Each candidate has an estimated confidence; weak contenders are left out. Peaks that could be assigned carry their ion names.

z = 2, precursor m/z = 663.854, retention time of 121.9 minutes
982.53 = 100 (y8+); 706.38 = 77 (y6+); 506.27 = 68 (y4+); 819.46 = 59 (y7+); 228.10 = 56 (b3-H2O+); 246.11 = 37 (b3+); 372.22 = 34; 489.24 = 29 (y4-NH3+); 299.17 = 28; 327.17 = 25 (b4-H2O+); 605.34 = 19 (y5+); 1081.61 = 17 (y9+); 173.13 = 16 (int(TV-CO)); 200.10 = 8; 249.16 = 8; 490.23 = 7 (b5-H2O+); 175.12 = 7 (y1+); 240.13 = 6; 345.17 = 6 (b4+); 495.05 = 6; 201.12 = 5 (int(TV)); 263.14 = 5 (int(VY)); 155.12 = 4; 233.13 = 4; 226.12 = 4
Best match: SGTVYITVPYAR (confidence 99%)
Chemical formula: C61H95N15O18
Calculated mass: 1325.6980 Da
Explained intensity: 84%
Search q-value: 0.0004
Order taken from the database: S1-T3, P9-A11

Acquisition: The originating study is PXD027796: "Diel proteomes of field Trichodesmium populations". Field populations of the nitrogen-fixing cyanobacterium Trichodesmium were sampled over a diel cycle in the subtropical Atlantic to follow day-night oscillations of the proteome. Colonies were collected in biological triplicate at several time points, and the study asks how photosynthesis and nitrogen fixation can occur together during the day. Conditions of this sample: organism: Trichodesmium; material: colonies of mixed morphology; setting: open ocean surface, subtropical Atlantic; extract: SDS protein extract, tryptic digest. Protease: trypsin. These spectra were measured on Q Exactive HF.